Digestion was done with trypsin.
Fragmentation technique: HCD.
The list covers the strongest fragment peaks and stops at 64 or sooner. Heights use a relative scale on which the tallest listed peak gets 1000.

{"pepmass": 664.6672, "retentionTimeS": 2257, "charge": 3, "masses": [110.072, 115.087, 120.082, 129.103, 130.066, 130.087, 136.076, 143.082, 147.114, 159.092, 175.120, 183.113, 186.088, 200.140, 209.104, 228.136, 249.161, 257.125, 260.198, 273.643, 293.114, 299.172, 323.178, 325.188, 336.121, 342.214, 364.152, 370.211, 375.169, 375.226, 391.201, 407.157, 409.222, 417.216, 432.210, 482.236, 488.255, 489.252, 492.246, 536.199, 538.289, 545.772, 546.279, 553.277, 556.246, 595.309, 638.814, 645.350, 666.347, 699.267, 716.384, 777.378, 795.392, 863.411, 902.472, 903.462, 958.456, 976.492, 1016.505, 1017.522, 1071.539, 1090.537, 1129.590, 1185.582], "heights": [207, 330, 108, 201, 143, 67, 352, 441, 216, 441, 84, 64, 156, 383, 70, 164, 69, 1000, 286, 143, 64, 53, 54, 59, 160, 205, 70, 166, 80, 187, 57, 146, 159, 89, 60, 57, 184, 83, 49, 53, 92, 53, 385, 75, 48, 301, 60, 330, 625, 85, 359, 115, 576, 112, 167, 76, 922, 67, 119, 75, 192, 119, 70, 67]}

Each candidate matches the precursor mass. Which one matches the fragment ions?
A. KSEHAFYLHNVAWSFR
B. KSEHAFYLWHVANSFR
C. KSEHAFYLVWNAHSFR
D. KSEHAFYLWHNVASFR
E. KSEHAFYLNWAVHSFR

E, namely KSEHAFYLNWAVHSFR. Matched b and y ions per candidate: 11 for A, 9 for B, 12 for C, 9 for D and 18 for E.

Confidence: almost certain
Marked peaks: 110.07 immonium H, 120.08 immonium F, 136.08 immonium Y, 159.09 immonium W, 175.12 y1, 273.64 y4^2, 323.18 y5^2, 391.20 internal YLN, 409.22 y3, 432.21 b7^2, 482.24 b4, 545.77 b9^2, 546.28 y4, 553.28 b5, 638.81 b10^2, 645.35 y5, 716.38 y6, 863.41 b7, 902.47 y7, 976.49 b8, 1016.51 y8, 1090.54 b9, 1129.59 y9